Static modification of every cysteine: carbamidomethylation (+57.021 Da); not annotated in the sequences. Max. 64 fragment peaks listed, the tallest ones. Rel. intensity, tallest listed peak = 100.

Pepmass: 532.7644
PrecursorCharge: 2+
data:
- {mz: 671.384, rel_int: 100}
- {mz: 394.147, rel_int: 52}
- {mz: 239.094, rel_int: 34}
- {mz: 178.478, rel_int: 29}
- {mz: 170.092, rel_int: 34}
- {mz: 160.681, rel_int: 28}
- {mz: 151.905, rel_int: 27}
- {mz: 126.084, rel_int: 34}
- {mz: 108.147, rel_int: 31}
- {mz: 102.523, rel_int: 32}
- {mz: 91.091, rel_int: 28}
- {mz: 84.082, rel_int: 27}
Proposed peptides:
- M(+15.99)VM(+15.99)PGDRVK: 60%
- none of these: 40%
Ions assigned: 84.082 = K-NH3 immonium, 394.147 = b3, 671.384 = y6

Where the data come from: The sample analysed here came from Arabidopsis thaliana. Recorded for this sample: material: seedlings; time: 14 days; extract: anti-GFP co-immunoprecipitate. Peptides were generated by digestion with trypsin. The mass spectrometer was Q Exactive. Processing: isotope clusters collapsed and converted to charge 1; other peaks left as measured.